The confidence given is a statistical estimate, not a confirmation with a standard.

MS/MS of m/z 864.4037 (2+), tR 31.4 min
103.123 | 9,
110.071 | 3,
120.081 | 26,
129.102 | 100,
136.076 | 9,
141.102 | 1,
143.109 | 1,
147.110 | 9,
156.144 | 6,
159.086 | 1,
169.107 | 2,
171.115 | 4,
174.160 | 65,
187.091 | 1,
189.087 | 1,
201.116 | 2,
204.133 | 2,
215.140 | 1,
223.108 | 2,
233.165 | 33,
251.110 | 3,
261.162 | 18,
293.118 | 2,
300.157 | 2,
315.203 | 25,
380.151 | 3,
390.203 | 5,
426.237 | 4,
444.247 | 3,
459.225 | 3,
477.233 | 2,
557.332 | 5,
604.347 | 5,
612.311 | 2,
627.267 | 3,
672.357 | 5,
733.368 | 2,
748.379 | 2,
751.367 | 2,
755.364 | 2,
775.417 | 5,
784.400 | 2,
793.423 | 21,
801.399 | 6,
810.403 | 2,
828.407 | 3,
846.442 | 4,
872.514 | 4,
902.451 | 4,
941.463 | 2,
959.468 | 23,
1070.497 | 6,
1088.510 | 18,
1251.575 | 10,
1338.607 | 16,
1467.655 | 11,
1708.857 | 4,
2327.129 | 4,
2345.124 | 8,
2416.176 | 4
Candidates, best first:
- FLESYEGTEDLEPAK, probability 99%
Mods: none; Chemical formula: C77H114N16O29; Calculated monoisotopic mass: 1726.7938 Da; Error: -0.5 ppm; Intensity explained: 64%
Assigned peaks: {"147.11": "y1", "315.20": "y3", "444.25": "y4", "557.33": "y5", "672.36": "y6", "801.40": "y7", "902.45": "y8", "959.47": "y9", "1088.51": "y10", "1251.58": "y11", "1338.61": "y12", "1467.66": "y13", "261.16": "b2", "390.20": "b3", "477.23": "b4", "129.10": "y1-H2O", "426.24": "y4-H2O", "941.46": "y9-H2O", "1070.50": "y10-H2O", "459.23": "b4-H2O", "233.17": "a2", "120.08": "immonium F", "136.08": "immonium Y"}

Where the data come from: Digestion protease: trypsin.